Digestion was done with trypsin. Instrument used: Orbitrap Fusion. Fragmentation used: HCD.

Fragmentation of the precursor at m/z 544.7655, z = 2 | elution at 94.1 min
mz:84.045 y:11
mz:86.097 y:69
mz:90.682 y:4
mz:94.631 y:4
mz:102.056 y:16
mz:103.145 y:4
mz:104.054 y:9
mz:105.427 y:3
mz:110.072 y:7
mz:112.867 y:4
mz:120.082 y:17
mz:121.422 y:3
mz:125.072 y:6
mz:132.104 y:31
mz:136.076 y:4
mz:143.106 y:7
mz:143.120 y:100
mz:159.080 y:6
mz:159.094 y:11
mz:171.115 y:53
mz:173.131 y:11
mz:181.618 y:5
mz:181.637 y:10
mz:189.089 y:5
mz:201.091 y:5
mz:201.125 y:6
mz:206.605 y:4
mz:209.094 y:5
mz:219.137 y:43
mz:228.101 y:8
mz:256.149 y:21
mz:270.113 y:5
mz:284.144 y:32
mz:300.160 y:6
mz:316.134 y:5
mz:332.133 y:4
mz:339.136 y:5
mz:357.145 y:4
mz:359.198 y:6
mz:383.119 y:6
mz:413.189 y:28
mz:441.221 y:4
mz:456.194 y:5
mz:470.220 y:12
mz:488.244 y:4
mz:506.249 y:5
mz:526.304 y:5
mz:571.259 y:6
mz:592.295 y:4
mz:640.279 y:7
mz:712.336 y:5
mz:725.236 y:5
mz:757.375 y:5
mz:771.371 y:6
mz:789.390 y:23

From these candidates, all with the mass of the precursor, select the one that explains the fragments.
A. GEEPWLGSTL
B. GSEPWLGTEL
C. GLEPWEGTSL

Answer: C, GLEPWEGTSL. b and y ions matched in the spectrum: 2 for A, 1 for B and 7 for C.

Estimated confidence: 99%
Fragment annotation: a2+ (143.12) | imm. L/I (86.10) | b2+ (171.12) | y2+ (219.14) | internal PW (284.14) | y1+ (132.10) | internal EPW (413.19) | y7+ (789.39) | internal PW-CO (256.15) | imm. E (102.06) | imm. W (159.09) | imm. E-H2O (84.05) | y4-H2O+ (359.20) | internal PWEGT (571.26) | b3+ (300.16) | y2-H2O+ (201.13) | internal GT (159.08) | y7-H2O+ (771.37) | y5+ (506.25) | internal WE (316.13) | b6+ (712.34) | internal TS (189.09) | y5-H2O+ (488.24)